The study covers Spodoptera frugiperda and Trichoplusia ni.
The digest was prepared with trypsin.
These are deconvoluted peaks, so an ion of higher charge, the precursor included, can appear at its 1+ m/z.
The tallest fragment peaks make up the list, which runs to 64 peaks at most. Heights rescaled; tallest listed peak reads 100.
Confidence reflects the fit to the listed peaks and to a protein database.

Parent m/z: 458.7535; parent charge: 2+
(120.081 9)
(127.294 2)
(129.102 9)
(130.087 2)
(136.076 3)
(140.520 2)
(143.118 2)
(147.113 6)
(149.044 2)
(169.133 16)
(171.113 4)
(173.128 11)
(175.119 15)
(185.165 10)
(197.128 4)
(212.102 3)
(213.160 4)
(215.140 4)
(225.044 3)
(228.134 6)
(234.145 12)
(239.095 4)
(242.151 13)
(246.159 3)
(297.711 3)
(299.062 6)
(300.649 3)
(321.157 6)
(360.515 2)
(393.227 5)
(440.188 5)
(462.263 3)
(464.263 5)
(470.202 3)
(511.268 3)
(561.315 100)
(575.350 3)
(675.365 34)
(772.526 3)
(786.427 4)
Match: AGLNPAFAR
Certainty: high
Mods: none; Theoretical neutral mass: 915.4926 Da; Explained intensity: 59%; Backbone bonds with an ion: 6 of 8; Neutral mass: 915.492 Da; Cleavage: one end was not made by the enzyme; Residues the ladder does not order: A1-L3
Fragment assignments: y1 +R 175.119; y2 +A 246.159; y3 +F 393.227; y4 +A 464.263; y5 +P 561.315; y6 +N 675.365; b3 +AGL 242.151; internal GL-CO 143.118; internal GL 171.113; internal NP 212.102; internal LN 228.134; Imm-F 120.081